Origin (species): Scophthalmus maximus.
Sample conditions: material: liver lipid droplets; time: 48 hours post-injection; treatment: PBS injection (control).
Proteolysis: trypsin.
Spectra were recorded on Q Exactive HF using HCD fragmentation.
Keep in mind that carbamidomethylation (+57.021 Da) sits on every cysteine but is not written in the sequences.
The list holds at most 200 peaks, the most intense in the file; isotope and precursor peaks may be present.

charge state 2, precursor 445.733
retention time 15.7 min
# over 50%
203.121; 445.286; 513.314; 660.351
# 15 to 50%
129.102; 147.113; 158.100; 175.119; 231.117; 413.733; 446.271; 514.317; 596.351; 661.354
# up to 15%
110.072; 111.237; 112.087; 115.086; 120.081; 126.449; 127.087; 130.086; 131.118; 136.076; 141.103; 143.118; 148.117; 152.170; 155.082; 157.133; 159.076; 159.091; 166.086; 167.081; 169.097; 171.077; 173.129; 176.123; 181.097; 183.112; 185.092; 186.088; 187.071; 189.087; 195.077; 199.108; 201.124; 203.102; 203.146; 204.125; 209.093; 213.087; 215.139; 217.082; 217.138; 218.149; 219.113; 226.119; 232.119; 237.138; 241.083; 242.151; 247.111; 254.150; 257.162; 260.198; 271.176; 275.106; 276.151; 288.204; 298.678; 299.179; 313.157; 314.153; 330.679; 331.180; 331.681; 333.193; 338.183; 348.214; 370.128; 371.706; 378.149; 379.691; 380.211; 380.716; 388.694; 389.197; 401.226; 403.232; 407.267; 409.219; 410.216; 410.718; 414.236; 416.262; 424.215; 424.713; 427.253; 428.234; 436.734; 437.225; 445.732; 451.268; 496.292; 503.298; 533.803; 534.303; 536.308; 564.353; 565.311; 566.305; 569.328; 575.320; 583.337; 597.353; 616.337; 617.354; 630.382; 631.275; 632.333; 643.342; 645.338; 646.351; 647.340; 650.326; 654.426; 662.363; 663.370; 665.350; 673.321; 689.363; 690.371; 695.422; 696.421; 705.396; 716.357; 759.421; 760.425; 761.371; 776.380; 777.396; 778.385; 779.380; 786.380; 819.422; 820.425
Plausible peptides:
1. MVM[Oxidation]PQLR, 0.99
Modifications: oxidation on M3
Explained intensity: 51%
Bond coverage: 6 of 6
Identified fragments:
112.087 Imm-R-NH3
175.119 y1
176.123 y1 isotope
203.121 a2
204.125 a2 isotope
226.119 internal-PQ
231.117 b2
232.119 b2 isotope
242.151 internal-QL
247.111 internal-VM[Oxidation]
257.162 y4(2+)
271.176 y2-NH3
288.204 y2
298.678 y5-CH4SO(2+)
299.179 y5-CH4SO(2+) isotope
314.153 b3-CH4SO
330.679 y5(2+)
331.180 y5(2+) isotope
331.681 y5(2+) 2nd isotope
348.214 y6-CH4SO(2+)
378.149 b3
380.211 y6(2+)
380.716 y6(2+) isotope
413.733 parent-CH4SO(2+)
414.236 parent-CH4SO(2+) isotope
416.262 y3
437.225 parent-NH3(2+)
445.732 parent(2+)
496.292 y4-NH3
513.314 y4
514.317 y4 isotope
596.351 y5-CH4SO
597.353 y5-CH4SO isotope
660.351 y5
661.354 y5 isotope
662.363 y5 2nd isotope
695.422 y6-CH4SO
696.421 y6-CH4SO isotope
759.421 y6
760.425 y6 isotope